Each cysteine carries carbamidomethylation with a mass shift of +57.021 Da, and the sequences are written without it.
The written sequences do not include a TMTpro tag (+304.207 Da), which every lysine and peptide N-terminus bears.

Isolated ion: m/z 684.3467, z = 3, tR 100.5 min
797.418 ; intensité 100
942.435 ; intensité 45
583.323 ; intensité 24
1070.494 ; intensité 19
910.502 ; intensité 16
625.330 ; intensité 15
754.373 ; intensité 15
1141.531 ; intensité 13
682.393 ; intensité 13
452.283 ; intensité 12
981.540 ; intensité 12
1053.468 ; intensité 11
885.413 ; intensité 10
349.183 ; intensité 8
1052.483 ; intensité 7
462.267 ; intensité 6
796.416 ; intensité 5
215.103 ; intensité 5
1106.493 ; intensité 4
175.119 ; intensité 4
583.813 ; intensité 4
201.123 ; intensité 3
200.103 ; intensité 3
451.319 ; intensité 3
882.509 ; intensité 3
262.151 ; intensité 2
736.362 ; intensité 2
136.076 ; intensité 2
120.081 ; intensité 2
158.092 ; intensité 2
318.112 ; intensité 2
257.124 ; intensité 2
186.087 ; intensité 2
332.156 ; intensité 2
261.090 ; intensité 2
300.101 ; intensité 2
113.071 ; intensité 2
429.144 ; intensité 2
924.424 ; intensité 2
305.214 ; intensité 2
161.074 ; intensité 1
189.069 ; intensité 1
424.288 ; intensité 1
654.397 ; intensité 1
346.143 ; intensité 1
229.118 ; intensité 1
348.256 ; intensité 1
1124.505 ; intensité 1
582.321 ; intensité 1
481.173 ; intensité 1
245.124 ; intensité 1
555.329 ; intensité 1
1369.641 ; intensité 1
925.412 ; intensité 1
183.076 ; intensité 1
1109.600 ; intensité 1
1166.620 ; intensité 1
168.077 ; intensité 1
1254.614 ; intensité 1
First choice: FMVDIAQGMEYLSSR
Posterior probability: 99%
Monoisotopic mass: 2050.0188 Da; Share of listed intensity explained: 94%; Cleavages seen: 14 of 14; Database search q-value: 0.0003; From protein: Tyrosine-protein kinase Mer (Mertk, P57097); Precursor neutral mass: 2050.018 Da; Residues the ladder does not order: none
Fragment assignments:
797.418	b4
942.435	y8
583.323	b2
1070.494	y9
910.502	b5
625.330	y5
754.373	y6
1141.531	y10
682.393	b3
452.283	b1
981.540	b6
1053.468	y9-NH3
885.413	y7
349.183	y3
1052.483	y9-H2O
462.267	y4
215.103	int(VD)
175.119	y1
201.123	int(LS)
200.103	int(AQ)
882.509	a5
262.151	y2
736.362	y6-H2O
136.076	Imm-Y
120.081	Imm-F
158.092	y1-NH3
318.112	int(GME)
257.124	int(AQG)
186.087	int(QG)
332.156	y3-NH3
261.090	int(ME)
300.101	int(GME-H2O)
924.424	y8-H2O
305.214	cleaved tag
161.074	int(GM-CO)
189.069	int(GM)
424.288	a1
654.397	a3
346.143	int(MVD)
229.118	int(DI)
1124.505	y10-NH3
481.173	int(GMEY)
245.124	y2-NH3
555.329	a2
1369.641	y12
925.412	y8-NH3
1109.600	b7
1166.620	b8
1254.614	y11

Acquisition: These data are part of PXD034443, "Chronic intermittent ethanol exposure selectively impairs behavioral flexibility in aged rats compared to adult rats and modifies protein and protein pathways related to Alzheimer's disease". organism=Rattus norvegicus. Experimental condition: material: hippocampus; time: aged (70 weeks old at start); tmt mix: ethanol gavage and water gavage rats; fraction: 13. The peptides come from proteins digested with trypsin. Instrument used: Q Exactive HF.